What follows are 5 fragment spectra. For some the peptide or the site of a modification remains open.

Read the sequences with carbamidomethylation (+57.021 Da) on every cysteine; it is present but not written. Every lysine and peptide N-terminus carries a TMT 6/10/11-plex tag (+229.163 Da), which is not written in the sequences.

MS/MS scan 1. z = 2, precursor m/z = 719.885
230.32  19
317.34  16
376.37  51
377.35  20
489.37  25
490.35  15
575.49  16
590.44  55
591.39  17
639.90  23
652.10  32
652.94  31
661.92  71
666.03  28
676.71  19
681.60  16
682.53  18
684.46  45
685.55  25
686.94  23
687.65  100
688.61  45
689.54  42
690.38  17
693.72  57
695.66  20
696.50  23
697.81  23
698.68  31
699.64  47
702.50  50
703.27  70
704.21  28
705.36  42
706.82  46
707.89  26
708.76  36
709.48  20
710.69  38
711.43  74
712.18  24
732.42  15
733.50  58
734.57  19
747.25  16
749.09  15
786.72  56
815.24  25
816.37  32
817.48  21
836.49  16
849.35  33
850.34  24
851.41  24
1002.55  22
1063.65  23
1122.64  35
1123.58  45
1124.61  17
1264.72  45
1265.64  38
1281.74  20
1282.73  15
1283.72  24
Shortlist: not identified

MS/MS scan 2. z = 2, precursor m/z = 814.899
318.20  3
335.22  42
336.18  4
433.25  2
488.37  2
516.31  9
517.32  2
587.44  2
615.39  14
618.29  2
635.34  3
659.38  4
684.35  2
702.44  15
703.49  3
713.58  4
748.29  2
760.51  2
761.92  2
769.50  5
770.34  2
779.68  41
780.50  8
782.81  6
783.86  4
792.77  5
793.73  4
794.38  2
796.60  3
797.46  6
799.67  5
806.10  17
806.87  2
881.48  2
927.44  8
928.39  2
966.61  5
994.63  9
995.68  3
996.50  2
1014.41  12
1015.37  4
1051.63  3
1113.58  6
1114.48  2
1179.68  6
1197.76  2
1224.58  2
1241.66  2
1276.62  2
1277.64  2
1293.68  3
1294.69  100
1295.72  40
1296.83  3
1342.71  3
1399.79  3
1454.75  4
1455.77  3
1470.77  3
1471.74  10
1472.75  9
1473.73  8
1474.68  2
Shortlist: unidentified

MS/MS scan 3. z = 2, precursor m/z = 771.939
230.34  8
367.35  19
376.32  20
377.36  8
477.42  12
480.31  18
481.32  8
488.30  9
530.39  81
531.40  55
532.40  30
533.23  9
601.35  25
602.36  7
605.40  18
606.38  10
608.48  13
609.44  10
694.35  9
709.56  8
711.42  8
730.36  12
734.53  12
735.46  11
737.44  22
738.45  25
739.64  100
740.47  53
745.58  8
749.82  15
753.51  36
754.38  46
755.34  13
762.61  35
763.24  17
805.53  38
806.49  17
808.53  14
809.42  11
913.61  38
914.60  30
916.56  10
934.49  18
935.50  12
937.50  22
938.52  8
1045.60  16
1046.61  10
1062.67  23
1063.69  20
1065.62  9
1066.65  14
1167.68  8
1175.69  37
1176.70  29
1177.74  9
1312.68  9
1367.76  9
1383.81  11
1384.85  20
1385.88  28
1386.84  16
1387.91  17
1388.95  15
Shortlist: not identified

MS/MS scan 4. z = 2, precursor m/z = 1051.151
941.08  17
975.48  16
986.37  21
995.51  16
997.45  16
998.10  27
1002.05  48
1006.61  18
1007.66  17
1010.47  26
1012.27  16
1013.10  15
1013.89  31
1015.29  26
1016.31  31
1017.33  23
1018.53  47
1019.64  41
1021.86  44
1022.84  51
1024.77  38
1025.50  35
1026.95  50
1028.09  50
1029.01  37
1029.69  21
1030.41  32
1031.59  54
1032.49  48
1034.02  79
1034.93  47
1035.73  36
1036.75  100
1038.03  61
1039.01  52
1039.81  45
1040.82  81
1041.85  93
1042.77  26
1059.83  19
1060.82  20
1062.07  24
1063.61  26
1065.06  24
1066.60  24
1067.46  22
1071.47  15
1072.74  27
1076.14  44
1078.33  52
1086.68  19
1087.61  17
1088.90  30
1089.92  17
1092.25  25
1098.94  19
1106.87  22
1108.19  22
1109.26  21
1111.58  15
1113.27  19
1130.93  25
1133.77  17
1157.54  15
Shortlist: unassigned

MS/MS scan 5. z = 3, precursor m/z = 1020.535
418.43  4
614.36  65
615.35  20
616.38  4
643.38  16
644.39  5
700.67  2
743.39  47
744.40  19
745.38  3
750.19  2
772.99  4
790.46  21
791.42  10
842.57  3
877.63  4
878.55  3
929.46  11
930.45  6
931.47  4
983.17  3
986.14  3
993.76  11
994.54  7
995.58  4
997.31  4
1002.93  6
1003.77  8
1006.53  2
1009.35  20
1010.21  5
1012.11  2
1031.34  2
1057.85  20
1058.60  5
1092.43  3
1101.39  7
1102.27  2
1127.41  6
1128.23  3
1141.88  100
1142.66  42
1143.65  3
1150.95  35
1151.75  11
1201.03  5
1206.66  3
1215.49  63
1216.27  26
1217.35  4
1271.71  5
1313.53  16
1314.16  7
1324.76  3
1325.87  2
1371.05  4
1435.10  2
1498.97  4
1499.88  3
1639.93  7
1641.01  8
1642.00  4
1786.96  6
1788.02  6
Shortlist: no confident match

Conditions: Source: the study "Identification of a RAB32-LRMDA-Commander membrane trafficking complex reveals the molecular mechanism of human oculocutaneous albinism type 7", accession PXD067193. The sample is from Homo sapiens. Recorded for this sample: material: GFP-trap pulldown from cultured cells; treatment: GFP-trap pull-down; method: TMT 10plex, high-pH fractionated, SPS-MS3, Proteome Discoverer result file. Protein digestion was performed with trypsin. Note that fragmentation was by CID. The fragment scans are low resolution (about ±0.5 m/z).